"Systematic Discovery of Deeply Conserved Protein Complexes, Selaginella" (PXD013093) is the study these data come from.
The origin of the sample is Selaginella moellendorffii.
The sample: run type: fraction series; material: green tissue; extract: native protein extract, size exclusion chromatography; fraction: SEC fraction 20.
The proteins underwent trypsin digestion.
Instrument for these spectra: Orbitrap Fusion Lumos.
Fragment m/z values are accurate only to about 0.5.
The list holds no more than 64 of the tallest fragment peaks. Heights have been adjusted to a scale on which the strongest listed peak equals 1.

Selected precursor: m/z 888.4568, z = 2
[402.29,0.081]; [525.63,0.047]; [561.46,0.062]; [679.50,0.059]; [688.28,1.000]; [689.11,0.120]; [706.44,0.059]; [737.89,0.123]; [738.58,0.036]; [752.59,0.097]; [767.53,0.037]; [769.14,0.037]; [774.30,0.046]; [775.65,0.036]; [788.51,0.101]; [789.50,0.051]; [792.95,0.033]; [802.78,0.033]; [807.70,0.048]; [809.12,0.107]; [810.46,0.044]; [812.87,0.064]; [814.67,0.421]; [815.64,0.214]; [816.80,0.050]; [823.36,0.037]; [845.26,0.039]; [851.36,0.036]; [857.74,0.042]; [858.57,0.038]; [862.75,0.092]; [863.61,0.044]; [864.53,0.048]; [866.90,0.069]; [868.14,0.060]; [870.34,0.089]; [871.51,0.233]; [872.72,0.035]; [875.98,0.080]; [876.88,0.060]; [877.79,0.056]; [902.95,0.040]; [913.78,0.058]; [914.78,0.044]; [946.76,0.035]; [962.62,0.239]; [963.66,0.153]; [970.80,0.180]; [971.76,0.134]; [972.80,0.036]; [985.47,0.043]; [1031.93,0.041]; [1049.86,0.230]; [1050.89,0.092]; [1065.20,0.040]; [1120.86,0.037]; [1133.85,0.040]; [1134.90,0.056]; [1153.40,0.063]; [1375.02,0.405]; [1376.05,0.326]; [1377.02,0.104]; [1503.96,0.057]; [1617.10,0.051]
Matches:
- [+42.0106]-MEVPGSYGVPWLSAIK (0.90)
Modified residues: acetylation on the N-terminus; Chemical formula: C83H126N18O23S; Mass error: +1.5 ppm; Intensity explained: 54%; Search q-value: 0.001; Order not fixed by the main ion series: M1-E2, P4-S6, P10-K16
Peak identities:
402.29,b3
688.28,y13(2+)
737.89,y14(2+)
788.51,b7-H2O
814.67,y7
815.64,y7 isotope
913.78,y8
914.78,y8 isotope
962.62,b9
963.66,b9 isotope
970.80,y9
971.76,y9 isotope
1133.85,y10
1375.02,y13
1376.05,y13 isotope